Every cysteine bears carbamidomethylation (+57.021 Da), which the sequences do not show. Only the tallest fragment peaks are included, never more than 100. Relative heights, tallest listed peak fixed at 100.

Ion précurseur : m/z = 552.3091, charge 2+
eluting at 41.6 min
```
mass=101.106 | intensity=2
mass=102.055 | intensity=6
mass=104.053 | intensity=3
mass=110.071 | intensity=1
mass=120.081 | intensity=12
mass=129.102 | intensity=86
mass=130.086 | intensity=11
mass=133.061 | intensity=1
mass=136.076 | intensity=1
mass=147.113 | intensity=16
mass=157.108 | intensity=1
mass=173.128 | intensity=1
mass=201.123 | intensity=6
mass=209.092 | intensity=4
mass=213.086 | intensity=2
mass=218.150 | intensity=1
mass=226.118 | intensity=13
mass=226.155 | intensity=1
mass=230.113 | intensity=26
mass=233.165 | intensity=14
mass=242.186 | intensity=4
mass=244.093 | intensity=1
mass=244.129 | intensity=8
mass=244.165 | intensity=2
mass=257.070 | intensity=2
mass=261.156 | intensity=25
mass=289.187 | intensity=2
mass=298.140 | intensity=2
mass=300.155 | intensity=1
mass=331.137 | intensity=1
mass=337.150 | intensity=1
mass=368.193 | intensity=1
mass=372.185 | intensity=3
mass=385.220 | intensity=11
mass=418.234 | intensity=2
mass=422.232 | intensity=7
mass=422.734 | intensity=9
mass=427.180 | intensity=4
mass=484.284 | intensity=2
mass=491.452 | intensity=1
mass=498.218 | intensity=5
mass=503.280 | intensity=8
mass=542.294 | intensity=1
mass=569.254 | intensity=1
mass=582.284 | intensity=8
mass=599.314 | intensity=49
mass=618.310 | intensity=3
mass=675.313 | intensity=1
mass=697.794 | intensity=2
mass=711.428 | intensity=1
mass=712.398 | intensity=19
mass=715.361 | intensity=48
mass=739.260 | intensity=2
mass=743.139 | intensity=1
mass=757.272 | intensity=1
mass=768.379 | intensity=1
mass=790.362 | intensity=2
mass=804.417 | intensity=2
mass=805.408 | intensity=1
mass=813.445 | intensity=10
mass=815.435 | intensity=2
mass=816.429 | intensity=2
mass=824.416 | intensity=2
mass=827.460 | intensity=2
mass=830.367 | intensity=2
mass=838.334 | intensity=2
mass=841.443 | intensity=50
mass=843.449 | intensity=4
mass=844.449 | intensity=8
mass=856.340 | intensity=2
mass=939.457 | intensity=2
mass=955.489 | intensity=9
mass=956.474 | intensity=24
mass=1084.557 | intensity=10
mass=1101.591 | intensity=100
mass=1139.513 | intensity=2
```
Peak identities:
101.106,Imm-K
102.055,Imm-E
120.081,Imm-F
129.102,y1-H2O
130.086,y1-NH3
147.113,y1
201.123,y2-NH3
218.150,y2
233.165,a2
261.156,b2
289.187,y3
298.140,int PAE
418.234,y4
422.232,y8^2+
427.180,int PAEE
498.218,int PAEEA
569.254,int PAEEAA
618.310,y6
715.361,y7
815.435,b7
843.449,y8
Best match: FLKPAEEAAK [confident]
Mods: none; Elemental formula: C51H82N12O15; Monoisotopic mass: 1102.6023 Da; Matched intensity: 37%; Cleavages seen: 7 of 9; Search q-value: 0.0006; Organism: Drosophila melanogaster

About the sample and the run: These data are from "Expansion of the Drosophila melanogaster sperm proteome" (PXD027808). Species sampled: Drosophila melanogaster. Conditions of this sample: strain: w1118; material: sperm from seminal vesicles; time: 7 days old; medium: cornmeal medium. The protein sample was treated with trypsin for digestion. Spectra from Q Exactive.